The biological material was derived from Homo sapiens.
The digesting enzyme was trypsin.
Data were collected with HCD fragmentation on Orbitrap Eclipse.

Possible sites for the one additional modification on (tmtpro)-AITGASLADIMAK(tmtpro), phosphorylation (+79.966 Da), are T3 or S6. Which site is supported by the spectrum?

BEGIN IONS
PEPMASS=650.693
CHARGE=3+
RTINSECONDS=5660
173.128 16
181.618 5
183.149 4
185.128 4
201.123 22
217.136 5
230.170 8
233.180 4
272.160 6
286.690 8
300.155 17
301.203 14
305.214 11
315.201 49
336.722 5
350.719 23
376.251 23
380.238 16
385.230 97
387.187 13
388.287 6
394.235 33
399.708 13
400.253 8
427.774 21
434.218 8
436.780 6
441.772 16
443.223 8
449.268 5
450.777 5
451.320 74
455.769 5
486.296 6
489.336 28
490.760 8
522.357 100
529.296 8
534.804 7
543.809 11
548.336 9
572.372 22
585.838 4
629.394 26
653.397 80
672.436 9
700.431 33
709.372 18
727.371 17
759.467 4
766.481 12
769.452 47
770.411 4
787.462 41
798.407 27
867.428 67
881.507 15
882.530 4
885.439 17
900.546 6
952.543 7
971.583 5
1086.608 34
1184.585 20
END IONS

Ion evidence (b4 at 727.371 and b5 at 798.407) fits T3, not S6. Assigned site T3: (tmtpro)-AIT(ph)GASLADIMAK(tmtpro).

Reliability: 99%
What each peak is: 451.32 (y1), 522.36 (y2), 653.40 (y3), 766.48 (y4), 881.51 (y5), 952.54 (y6), 376.25 (b1), 489.34 (b2), 727.37 (b4), 798.41 (b5), 885.44 (b6), 1184.59 (b9), 572.37 (b3-H3PO4), 629.39 (b4-H3PO4), 700.43 (b5-H3PO4), 787.46 (b6-H3PO4), 867.43 (b6-H2O), 900.55 (b7-H3PO4), 971.58 (b8-H3PO4), 1086.61 (b9-H3PO4), 770.41 (a5), 173.13 (SL-CO internal), 185.13 (LA internal), 201.12 (SL internal), 272.16 (ASL internal), 300.16 (LAD internal), 387.19 (SLAD internal), 305.21 (intact tag)